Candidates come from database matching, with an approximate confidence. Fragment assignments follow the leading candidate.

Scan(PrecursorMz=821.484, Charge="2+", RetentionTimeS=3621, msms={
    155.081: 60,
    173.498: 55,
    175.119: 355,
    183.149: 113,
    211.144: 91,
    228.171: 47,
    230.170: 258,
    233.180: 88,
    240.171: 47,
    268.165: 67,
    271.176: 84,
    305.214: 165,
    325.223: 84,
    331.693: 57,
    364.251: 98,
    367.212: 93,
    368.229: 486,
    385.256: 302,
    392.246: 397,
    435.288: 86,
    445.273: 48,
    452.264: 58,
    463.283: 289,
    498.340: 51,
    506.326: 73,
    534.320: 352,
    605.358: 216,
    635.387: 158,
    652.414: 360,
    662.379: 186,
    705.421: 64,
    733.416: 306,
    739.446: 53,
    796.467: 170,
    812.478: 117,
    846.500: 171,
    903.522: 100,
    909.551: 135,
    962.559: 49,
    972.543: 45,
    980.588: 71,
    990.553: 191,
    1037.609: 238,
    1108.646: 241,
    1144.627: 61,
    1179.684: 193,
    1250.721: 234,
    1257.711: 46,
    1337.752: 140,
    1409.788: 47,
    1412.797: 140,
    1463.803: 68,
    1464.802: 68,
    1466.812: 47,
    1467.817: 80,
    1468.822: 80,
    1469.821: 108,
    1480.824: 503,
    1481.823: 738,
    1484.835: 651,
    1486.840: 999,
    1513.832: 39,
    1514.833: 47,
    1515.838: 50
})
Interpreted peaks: y1 +R = 175.119, y3 +PL = 385.256, y4 +L = 498.340, y6 +PG = 652.414, y7 +S = 739.446, y8 +G = 796.467, y9 +L = 909.551, y10 +A = 980.588, y11 +G = 1037.609, y12 +A = 1108.646, y13 +A = 1179.684, y14 +A = 1250.721, b1 +[TMTpro]-S = 392.246, b2 +A = 463.283, b3 +A = 534.320, b4 +A = 605.358, b5 +G = 662.379, b6 +A = 733.416, b7 +L = 846.500, b8 +G = 903.522, b9 +S = 990.553, b11 +PG = 1144.627, b12 +L = 1257.711, y2-17 = 271.176, y3-17 = 368.229, y6-17 = 635.387, b2-18 = 445.273, b9-18 = 972.543, a1 = 364.251, a2 = 435.288, a3 = 506.326, a6 = 705.421, a9 = 962.559, precursor-18(2+) = 812.478, int(PG) = 155.081, int(LP-28) = 183.149, int(LP) = 211.144, int(PGL) = 268.165, intact tag = 305.214
Proposed peptides:
* [TMTpro]-SAAAGALGSPGLPLR 99%
Modified residues: a TMTpro tag on the N-terminus
Calculated monoisotopic mass: 1640.9534 Da
Intensity explained: 59%
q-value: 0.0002
Neutral mass: 1640.953 Da

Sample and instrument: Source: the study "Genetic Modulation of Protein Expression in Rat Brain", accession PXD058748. Source organism: Rattus norvegicus. Peptides were produced with trypsin as the protease. Measured on Orbitrap Fusion (HCD).